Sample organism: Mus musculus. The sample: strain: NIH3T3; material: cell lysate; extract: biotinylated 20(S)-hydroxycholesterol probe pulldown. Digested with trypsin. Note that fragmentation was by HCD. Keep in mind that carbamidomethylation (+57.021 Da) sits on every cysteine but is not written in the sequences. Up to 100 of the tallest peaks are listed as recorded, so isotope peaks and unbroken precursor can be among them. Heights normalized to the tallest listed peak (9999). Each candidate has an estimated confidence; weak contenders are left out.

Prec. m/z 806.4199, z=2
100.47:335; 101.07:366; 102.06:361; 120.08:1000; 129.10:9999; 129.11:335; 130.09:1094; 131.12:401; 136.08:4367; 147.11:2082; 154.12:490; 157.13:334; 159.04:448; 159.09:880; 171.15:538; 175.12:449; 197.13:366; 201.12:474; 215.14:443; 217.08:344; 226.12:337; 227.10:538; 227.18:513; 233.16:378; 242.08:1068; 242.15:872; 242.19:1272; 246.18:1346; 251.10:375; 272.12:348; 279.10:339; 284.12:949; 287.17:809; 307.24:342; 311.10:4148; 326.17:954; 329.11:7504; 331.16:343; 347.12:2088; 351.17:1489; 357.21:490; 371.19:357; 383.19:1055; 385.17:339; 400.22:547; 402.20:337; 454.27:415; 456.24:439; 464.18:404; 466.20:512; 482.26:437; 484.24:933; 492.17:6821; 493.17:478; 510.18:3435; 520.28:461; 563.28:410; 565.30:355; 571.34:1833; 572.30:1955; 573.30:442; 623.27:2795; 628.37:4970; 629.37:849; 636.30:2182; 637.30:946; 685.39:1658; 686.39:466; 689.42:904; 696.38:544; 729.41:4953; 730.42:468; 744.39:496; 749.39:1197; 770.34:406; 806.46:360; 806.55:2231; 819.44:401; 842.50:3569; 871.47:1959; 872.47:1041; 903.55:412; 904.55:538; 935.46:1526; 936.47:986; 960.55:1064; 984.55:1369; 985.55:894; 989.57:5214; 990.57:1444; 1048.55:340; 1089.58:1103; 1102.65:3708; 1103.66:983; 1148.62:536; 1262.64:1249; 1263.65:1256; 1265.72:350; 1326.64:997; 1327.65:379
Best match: (carb)-DTSYLFITGPEVVK
Probability correct: 0.85
Not ruled out: none of these, probability 0.15
Formula: C74H114N16O24
Calculated monoisotopic mass: 1610.8192 Da
Mass error: +3.8 ppm
Share of listed intensity explained: 60%
Protein: Propionyl-CoA carboxylase beta chain, mitochondrial (Pccb, Q99MN9)
Position in protein: 221-234
Observed mass: 1610.825 Da
Order not shown by the fragments: T2-S3, P10-V12
Peak labels: 102.06 (imm. E) | 120.08 (imm. F) | 129.10 (y1-H2O) | 130.09 (y1-NH3) | 136.08 (imm. Y) | 147.11 (y1) | 159.04 (b1) | 197.13 (IT-H2O internal) | 215.14 (IT internal) | 227.10 (PE internal) | 242.08 (b2-H2O) | 246.18 (y2) | 251.10 (SY internal) | 284.12 (GPE internal) | 326.17 (PEV internal) | 329.11 (b3-H2O) | 347.12 (b3) | 383.19 (GPEV internal) | 385.17 (TGPE internal) | 492.17 (b4-H2O) | 493.17 (b4-H2O 13C) | 510.18 (b4) | 571.34 (y5) | 623.27 (b5) | 628.37 (y6) | 629.37 (y6 13C) | 729.41 (y7) | 730.42 (y7 13C) | 770.34 (b6) | 842.50 (y8) | 989.57 (y9) | 990.57 (y9 13C) | 1102.65 (y10) | 1103.66 (y10 13C) | 1265.72 (y11)